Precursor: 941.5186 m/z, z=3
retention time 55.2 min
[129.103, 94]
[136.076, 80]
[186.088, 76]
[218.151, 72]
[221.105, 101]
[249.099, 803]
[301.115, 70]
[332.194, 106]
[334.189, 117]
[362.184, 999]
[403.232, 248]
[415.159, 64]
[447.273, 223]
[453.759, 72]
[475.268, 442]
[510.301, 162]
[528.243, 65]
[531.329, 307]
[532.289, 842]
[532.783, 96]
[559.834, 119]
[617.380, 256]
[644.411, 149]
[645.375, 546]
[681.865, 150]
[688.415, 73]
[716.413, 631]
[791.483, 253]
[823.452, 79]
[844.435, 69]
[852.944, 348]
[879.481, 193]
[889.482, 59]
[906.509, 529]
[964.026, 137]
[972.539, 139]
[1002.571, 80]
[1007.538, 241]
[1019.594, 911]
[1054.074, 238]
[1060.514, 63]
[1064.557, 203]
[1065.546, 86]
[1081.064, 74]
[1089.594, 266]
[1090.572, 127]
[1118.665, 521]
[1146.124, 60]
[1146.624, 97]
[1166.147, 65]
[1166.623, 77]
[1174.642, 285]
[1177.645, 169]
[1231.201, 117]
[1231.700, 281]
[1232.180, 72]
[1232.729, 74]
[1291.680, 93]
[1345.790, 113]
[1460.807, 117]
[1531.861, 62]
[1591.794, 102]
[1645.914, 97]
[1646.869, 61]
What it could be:
1. (pyro)-QHLLGLAYQGLNADNLVIDFIKANAK: firm, 99%
Modified residues: cyclisation to pyroglutamate on the N-terminus | Formula: C129H204N34O37 | Precursor error: +7.5 ppm | Intensity explained: 92% | Backbone bonds with an ion: 23 of 25 | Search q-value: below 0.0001 | Species: Methanococcus maripaludis | Observed mass: 2821.534 Da | Order not shown by the fragments: Q1-H2, A25-K26
Peaks accounted for: 362.18 (b3), 1019.59 (y9), 532.29 (b5), 249.10 (b2), 716.41 (b7), 645.38 (b6), 906.51 (y8), 1118.67 (y10), 475.27 (b4), 852.94 (b16 2+), 531.33 (y5), 1174.64 (y22 2+), 1089.59 (y20 2+), 617.38 (a6), 791.48 (y7), 403.23 (y4), 1007.54 (b9), 1054.07 (y19 2+), 447.27 (a4), 1064.56 (b10), 879.48 (b8), 1177.65 (b11), 510.30 (y9 2+), 681.87 (b13 2+), 644.41 (y6), 972.54 (y18 2+), 964.03 (y18-NH3 2+), 559.83 (y10 2+), 334.19 (a3), 1460.81 (y13), 1345.79 (y12), 332.19 (y3), 1591.79 (b15), 221.11 (a2), 1146.62 (y21 2+ 13C), 1645.91 (y15), 532.78 (b10 2+), 129.10 (y1-H2O), 1291.68 (b12), 1002.57 (y9-NH3), 136.08 (immonium Y), 823.45 (y15 2+), 186.09 (int QG), 1081.06 (b20-H2O 2+), 688.42 (a7), 453.76 (y8 2+), 218.15 (y2), 301.12 (int NAD), 844.44 (b16-NH3 2+), 415.16 (int NADN), 1531.86 (y14), 1146.12 (y21 2+), 889.48 (y8-NH3)

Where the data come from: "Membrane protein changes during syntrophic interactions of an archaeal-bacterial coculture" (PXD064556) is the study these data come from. Organisms in this study: Nitratidesulfovibrio vulgaris str. Hildenborough and Methanococcus maripaludis S2. Experimental condition: material: whole cells; medium: CCMA medium, anaerobic, 37 °C; time: stationary phase. The peptides result from digestion with trypsin. Peptides were fragmented with HCD and the spectra were recorded on Orbitrap Exploris 480.